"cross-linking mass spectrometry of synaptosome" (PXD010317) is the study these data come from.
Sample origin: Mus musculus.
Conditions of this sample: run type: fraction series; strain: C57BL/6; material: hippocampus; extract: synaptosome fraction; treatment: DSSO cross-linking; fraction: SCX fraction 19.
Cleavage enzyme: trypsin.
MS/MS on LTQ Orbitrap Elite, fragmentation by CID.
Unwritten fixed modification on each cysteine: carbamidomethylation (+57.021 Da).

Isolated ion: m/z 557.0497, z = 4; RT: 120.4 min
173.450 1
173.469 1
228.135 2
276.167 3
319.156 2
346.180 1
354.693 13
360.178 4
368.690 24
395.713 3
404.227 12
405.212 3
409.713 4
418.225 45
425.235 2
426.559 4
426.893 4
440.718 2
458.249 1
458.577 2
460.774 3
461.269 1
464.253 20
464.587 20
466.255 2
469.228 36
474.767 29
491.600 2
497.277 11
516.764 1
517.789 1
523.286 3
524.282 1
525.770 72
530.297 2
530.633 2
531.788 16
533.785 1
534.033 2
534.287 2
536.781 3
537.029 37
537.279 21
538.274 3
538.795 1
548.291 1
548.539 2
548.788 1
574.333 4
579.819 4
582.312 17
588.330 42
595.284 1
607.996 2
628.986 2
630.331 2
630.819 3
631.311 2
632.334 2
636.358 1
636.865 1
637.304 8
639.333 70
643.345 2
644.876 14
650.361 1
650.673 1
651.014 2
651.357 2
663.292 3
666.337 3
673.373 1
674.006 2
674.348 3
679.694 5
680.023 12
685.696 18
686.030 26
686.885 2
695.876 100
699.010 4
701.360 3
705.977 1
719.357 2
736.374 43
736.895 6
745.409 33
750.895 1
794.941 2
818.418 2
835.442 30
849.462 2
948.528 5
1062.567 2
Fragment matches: 228.135 int VQ | 276.167 y(2) | 319.156 b(6)++ | 360.178 b(7)-NH3++ | 368.690 b(7)++ | 405.212 y(3) | 409.713 b(8)-NH3++ | 418.225 b(8)++ | 426.559 y(10)+++ | 426.893 y(10)+++ 13C | 440.718 y(6)++ | 464.253 y(11)+++ | 464.587 y(11)+++ 13C | 466.255 b(9)-NH3++ | 469.228 y(7)++ | 474.767 b(9)++ | 497.277 y(12)+++ | 516.764 y(8)-H2O++ | 525.770 y(8)++ | 530.297 y(13)+++ | 530.633 y(13)+++ 13C | 531.788 b(10)++ | 579.819 b(11)-NH3++ | 582.312 y(9)++ | 588.330 b(11)++ | 595.284 y(4) | 630.331 y(10)-H2O++ | 630.819 y(10)-NH3++ | 636.358 b(12)-NH3++ | 636.865 b(12)-NH3++ 13C | 637.304 b(6) | 639.333 y(10)++ | 644.876 b(12)++ | 650.673 b(17)+++ | 651.014 b(17)+++ 13C | 685.696 y(17)+++ | 686.030 y(17)+++ 13C | 695.876 y(11)++ | 736.374 b(7) | 736.895 y(12)-NH3++ | 745.409 y(12)++ | 794.941 y(13)++ | 818.418 b(8)-NH3 | 835.442 b(8) | 948.528 b(9) | 1062.567 b(10)
Shortlist:
  AVQHSNVVINLIGREW[Trp->Kynurenin]ETR, 0.90
Elemental formula: C96H157N31O30
Monoisotopic mass: 2224.1713 Da
Mass error: -0.7 ppm
Share of listed intensity explained: 80%
From protein: NADH dehydrogenase [ubiquinone] 1 alpha subcomplex subunit 9, mitochondrial (Ndufa9, Q9DC69)
Residues: 119-137
Precursor neutral mass: 2224.170 Da
Order not shown by the fragments: A1-V2, Q3-N6, R14-E15, T18-R19